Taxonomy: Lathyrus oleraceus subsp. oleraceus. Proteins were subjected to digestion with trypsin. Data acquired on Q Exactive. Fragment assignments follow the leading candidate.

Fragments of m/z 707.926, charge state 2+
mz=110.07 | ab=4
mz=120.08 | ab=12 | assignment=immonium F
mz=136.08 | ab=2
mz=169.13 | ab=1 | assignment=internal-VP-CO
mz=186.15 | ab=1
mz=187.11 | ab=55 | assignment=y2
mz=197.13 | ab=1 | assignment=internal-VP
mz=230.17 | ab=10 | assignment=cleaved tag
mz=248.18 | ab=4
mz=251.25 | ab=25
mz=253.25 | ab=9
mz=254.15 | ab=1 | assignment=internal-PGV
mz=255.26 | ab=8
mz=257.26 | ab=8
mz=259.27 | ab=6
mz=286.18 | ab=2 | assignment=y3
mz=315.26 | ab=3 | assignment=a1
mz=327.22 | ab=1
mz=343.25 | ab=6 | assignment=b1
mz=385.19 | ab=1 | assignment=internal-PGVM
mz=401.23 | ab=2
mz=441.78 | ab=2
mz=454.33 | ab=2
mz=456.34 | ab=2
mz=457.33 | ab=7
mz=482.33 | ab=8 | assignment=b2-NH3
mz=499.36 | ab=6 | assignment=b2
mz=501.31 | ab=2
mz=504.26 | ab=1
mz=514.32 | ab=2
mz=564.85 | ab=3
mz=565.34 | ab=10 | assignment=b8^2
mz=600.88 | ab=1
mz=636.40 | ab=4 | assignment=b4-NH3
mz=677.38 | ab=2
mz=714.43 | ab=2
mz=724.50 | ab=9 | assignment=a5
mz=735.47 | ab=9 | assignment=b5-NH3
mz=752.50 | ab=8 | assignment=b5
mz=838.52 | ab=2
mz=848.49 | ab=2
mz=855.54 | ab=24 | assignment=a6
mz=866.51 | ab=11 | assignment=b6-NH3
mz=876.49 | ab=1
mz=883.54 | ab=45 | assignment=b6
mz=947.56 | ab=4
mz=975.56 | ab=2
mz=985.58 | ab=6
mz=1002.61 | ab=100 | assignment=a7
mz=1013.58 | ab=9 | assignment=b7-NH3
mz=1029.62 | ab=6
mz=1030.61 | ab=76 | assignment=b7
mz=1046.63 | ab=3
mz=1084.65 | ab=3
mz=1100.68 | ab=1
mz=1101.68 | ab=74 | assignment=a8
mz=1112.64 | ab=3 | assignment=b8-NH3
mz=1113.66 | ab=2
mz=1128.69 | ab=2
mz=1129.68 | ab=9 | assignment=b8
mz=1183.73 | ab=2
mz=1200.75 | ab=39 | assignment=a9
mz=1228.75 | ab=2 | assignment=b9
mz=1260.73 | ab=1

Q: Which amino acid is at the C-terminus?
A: A, that is, alanine.

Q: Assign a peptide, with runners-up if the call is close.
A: (tmt)-LRPGVMFVVPA
Chance of being right: 0.99

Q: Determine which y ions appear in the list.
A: y2 and y3.

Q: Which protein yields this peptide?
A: p54 protein (p54, O49927, Pisum sativum), residues 388 to 398.

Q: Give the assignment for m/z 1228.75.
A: The m/z 1228.75 peak is b9, meaning the first 9 residues (LRPGVMFVV), charge 1+.

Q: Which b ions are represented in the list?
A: b1, b2, b5, b6, b7, b8 and b9.